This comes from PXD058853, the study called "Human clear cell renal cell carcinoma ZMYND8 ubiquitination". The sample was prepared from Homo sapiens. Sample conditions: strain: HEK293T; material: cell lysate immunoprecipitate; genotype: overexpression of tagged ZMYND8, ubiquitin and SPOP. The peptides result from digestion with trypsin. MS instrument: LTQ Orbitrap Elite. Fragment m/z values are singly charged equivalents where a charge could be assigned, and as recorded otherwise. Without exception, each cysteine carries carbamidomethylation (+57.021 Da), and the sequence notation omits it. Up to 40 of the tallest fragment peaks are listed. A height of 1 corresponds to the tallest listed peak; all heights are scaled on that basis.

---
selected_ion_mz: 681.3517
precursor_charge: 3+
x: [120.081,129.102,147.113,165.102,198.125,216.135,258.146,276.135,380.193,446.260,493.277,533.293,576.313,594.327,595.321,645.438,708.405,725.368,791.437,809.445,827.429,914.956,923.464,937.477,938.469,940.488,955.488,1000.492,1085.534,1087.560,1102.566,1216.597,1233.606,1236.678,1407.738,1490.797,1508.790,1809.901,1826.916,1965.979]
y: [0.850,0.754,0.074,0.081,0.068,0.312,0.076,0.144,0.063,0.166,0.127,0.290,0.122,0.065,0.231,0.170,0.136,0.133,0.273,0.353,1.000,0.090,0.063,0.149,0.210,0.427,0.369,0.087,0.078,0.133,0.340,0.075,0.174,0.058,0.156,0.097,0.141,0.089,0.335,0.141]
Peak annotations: imm(F) = 120.08; y(1)-H2O = 129.10; y(1) = 147.11; b(2)-H2O = 198.13; b(2) = 216.14; y(2)-H2O = 258.15; int FQ = 276.14; int PPAN = 380.19; y(4) = 446.26; int PPANI = 493.28; y(5) = 533.29; int PPANIT = 594.33; b(6) = 595.32; b(7) = 708.41; b(8)-H2O = 791.44; b(8) = 809.45; y(7) = 827.43; b(9)-NH3 = 923.46; y(8)-H2O = 937.48; y(8)-NH3 = 938.47; b(9) = 940.49; y(8) = 955.49; y(9)-NH3 = 1085.53; b(10) = 1087.56; y(9) = 1102.57; y(10) = 1233.61; y(16)-NH3 = 1809.90; y(16) = 1826.92
First choice: SKPPANITMFQFFSGIEK
Estimated probability: 0.99
Elemental formula: C95H144N22O26S
Theoretical neutral mass: 2041.0343 Da
Bond coverage: 10 of 17
Observed mass: 2041.033 Da
Termini: one end was not made by the enzyme